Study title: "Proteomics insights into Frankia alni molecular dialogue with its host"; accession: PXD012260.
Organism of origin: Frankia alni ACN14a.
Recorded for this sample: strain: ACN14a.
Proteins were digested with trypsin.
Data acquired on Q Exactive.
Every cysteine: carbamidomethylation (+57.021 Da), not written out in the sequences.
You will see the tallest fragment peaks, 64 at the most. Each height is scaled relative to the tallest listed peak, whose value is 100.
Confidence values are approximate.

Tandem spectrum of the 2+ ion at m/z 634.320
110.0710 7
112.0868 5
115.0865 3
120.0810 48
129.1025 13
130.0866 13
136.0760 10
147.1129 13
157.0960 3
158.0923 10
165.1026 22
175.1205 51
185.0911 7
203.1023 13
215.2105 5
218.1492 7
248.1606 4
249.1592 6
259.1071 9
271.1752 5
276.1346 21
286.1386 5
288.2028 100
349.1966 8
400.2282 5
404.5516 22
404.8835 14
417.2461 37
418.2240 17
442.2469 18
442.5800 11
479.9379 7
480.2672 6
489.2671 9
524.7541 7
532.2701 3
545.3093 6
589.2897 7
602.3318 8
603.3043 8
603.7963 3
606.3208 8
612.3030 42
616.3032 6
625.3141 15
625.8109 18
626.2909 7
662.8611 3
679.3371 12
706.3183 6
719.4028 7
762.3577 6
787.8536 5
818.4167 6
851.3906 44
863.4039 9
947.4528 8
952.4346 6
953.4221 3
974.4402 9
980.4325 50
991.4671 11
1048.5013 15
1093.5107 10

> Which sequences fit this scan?
1. TTTERFDELR	0.99

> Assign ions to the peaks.
* 175.12 = y1
* 288.20 = y2
* 417.25 = y3
* 532.27 = y4
* 679.34 = y5
* 418.22 = y6^2
* 203.10 = b2
* 589.29 = b5
* 851.39 = b7
* 980.43 = b8
* 1093.51 = b9
* 158.09 = y1-NH3
* 271.18 = y2-NH3
* 818.42 = y6-NH3
* 947.45 = y7-NH3
* 1048.50 = y8-NH3
* 524.75 = y8-NH3^2
* 185.09 = b2-H2O
* 286.14 = b3-H2O
* 952.43 = a8
* 625.31 = prec-H2O^2
* 625.81 = prec-NH3^2
* 112.09 = imm(R-NH3)
* 120.08 = imm(F)
Likely interfering peptide: FQQTCGPVMAK, charge 2, m/z 633.80; its peaks: y1 147.11, y2 218.15, b2 276.13, y5 545.31, y6 602.33, y7 762.36, y8 863.40, y9 991.47